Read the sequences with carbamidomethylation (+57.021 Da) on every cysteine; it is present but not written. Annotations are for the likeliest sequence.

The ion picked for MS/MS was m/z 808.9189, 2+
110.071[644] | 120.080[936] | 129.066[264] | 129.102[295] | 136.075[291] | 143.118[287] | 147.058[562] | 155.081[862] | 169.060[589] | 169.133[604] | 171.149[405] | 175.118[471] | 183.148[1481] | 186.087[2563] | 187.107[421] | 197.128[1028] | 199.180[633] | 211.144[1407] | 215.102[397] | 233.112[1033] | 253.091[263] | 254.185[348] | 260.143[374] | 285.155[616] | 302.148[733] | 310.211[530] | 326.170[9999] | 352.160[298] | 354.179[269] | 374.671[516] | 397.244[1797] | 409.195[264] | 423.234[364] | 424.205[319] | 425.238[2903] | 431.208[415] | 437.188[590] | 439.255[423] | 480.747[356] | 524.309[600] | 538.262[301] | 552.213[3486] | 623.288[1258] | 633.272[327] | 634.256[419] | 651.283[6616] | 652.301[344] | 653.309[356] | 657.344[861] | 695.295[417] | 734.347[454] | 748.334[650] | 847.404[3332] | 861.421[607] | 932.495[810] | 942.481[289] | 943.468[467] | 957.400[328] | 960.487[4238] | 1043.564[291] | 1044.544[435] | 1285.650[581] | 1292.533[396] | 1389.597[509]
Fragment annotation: {"233.11": "y(2)", "657.34": "y(6)", "437.19": "b(4)", "552.21": "b(5)", "651.28": "b(6)", "748.33": "b(7)", "374.67": "b(7)++", "847.40": "b(8)", "424.21": "b(8)++", "960.49": "b(9)", "480.75": "b(9)++", "1285.65": "b(12)", "215.10": "y(2)-H2O", "633.27": "b(6)-H2O", "634.26": "b(6)-NH3", "942.48": "b(9)-H2O", "943.47": "b(9)-NH3", "409.20": "a(4)", "623.29": "a(6)", "932.50": "a(9)", "310.21": "internal PVI", "326.17": "internal PLD", "352.16": "internal HDV", "425.24": "internal PLDV", "439.26": "internal IPLD", "524.31": "internal PLDVV", "110.07": "imm(H)"}
Putative IDs:
- GNQHDVPVIPLDVVD, 98%
PTMs: none | Molecular formula: C71H113N19O24 | Calculated mass: 1615.8206 Da | Mass error: +1.6 ppm | Explained intensity: 65% | Backbone bonds with an ion: 8 of 14 | Source protein: Caspase-6 (CASP6, P55212) | Protein positions: 165-179 | Measured neutral mass: 1615.823 Da | Peptide ends: one end was not made by the enzyme

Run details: The sample was obtained from Homo sapiens. Cleaved with trypsin. Recorded with HCD fragmentation (instrument: LTQ Orbitrap Velos).